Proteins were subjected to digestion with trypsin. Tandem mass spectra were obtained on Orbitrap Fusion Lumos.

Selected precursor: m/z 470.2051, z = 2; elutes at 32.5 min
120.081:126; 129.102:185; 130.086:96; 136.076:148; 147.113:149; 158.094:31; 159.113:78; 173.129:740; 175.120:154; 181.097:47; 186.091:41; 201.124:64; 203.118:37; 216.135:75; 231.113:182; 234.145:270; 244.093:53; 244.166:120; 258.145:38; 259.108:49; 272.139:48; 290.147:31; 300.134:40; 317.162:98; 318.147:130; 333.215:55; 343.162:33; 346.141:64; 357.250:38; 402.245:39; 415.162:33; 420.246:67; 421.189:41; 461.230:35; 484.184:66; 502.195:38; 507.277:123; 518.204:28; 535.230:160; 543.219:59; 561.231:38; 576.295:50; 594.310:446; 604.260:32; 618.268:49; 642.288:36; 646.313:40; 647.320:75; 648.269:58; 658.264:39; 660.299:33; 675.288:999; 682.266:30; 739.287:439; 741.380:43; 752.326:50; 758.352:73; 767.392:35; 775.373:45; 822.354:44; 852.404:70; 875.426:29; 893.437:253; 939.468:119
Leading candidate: SIGM[Oxidation]NMDR
P(correct): 0.99
Other contenders: n/a
Mods: oxidation on M4 | Molecular formula: C35H62N12O14S2 | Monoisotopic mass: 938.3950 Da | Matched intensity: 43% | Bonds covered: 6 of 7 | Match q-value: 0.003 | Neutral mass: 938.396 Da | Residues the ladder does not order: S1-I2
Peak identities:
175.120,y1+ +R
290.147,y2+ +D
421.189,y3+ +M
535.230,y4+ +N
682.266,y5+ +M[Oxidation]
739.287,y6+ +G
201.124,b2+ +SI
258.145,b3+ +G
158.094,y1-NH3+
272.139,y2-H2O+
518.204,y4-NH3+
618.268,y5-CH4SO+
675.288,y6-CH4SO+
502.195,b5-NH3+
173.129,a2+
318.147,internal IGM[Oxidation]